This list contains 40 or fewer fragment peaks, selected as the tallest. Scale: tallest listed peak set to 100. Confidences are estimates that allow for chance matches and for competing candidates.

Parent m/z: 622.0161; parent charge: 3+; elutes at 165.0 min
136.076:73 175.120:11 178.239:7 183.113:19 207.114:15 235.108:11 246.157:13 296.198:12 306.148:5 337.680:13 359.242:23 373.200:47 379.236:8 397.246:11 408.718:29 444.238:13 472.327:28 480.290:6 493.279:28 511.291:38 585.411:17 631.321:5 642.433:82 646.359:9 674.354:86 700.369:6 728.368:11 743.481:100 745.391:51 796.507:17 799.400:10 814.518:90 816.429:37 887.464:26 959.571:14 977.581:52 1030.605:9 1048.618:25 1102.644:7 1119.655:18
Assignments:
| m/z | ion |
|---|---|
| 136.076 | imm(Y) |
| 175.120 | y1+ |
| 183.113 | b2+ |
| 207.114 | internal YA-CO |
| 235.108 | internal YA |
| 246.157 | y2+ |
| 296.198 | b3+ |
| 306.148 | internal YAA |
| 359.242 | y3+ |
| 379.236 | b4-H2O+ |
| 397.246 | b4+ |
| 472.327 | y4+ |
| 480.290 | y9-H2O++ |
| 493.279 | b5-H2O+ |
| 511.291 | b5+ |
| 585.411 | y5+ |
| 642.433 | y6+ |
| 646.359 | a6+ |
| 674.354 | b6+ |
| 728.368 | b7-NH3+ |
| 743.481 | y7+ |
| 745.391 | b7+ |
| 796.507 | y8-H2O+ |
| 799.400 | b8-NH3+ |
| 814.518 | y8+ |
| 816.429 | b8+ |
| 887.464 | b9+ |
| 959.571 | y9-H2O+ |
| 977.581 | y9+ |
| 1030.605 | y10-H2O+ |
| 1048.618 | y10+ |
| 1119.655 | y11+ |
Proposed peptide: (+26)-VGLTNYAAAYATGLLLAR, good, 85%
Monoisotopic mass: 1863.0254 Da | Error: +0.6 ppm | Cleavages seen: 16 of 17 | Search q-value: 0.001 | From protein: Large ribosomal subunit protein uL18 (rpl-5, P49405) | Residues: 90-107 | Taxon: Caenorhabditis elegans

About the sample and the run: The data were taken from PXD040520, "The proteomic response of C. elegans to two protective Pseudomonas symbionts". The specimen is from Caenorhabditis elegans. About 1,500 worms per replicate were lysed with SDS/guanidinium buffer, sonicated with glass beads, reduced, alkylated and digested by SP3. Label-free DDA HCD nanoLC-MS/MS used a 2 h gradient on a 50 cm C18 column with an Orbitrap Fusion Lumos. Recorded for this sample: material: whole body; genotype: wild type; treatment: Escherichia coli OP50 (control); time: 12 h post L4 (young adult); medium: peptone-free medium plates. Digested with trypsin. Instrument and fragmentation method: Orbitrap Fusion Lumos, HCD.